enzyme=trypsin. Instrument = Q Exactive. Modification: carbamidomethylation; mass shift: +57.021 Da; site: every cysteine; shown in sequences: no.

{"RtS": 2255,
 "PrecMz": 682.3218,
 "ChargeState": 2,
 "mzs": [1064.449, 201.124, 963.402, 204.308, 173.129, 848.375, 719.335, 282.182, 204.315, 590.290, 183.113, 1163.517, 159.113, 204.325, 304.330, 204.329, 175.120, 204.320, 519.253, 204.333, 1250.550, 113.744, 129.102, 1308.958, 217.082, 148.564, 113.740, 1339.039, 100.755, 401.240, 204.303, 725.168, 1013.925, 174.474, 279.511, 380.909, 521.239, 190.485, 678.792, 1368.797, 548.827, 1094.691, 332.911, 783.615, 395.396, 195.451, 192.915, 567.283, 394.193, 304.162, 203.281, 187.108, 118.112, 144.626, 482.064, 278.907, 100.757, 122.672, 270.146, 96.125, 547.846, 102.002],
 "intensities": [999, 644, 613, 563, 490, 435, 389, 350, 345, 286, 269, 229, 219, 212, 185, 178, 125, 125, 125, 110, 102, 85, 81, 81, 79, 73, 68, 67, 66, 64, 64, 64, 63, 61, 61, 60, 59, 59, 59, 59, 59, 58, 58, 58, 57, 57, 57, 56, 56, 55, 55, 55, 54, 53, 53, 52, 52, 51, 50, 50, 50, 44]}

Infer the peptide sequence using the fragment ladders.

The precursor has m/z 682.3218 and charge 2+, which gives a neutral mass of 1362.629 Da.

Reading from the C-terminal end, the y series starts at water plus a proton (19.018):
y1 175.120: +156.102 = R
y2 304.162: +129.042 = E
y4 519.253: +215.091 = possibly N + T, or Q + S
y5 590.290: +71.037 = A
y6 719.335: +129.045 = E
y7 848.375: +129.040 = E
y8 963.402: +115.027 = D
y9 1064.449: +101.047 = T
y10 1163.517: +99.068 = V
y11 1250.550: +87.033 = S
Taking the last y ion from MH+ leaves 113.09 = L/I

b ladder, read from the N-terminal end, beginning with a proton (1.007):
b2 201.124: +200.117 = possibly L/I + S, or T + V
b4 401.240: +200.116 = possibly L/I + S, or T + V

These steps get as far as LSVTDEEA{215.091}ER, leaving the gaps open. L = Leu or Ile.

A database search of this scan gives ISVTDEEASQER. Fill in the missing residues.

215.091 Da is SQ, whose residues add up to 215.091.
Peptide mass: 1362.626 Da (calculated).

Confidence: very strong
Peak identities:
| m/z | ion |
|---|---|
| 159.113 | internal SV-CO |
| 173.129 | a2 |
| 175.120 | y1 |
| 183.113 | b2-H2O |
| 187.108 | internal SV |
| 201.124 | b2 |
| 217.082 | internal TD |
| 282.182 | b3-H2O |
| 304.162 | y2 |
| 401.240 | b4 |
| 519.253 | y4 |
| 590.290 | y5 |
| 719.335 | y6 |
| 848.375 | y7 |
| 963.402 | y8 |
| 1064.449 | y9 |
| 1163.517 | y10 |
| 1250.550 | y11 |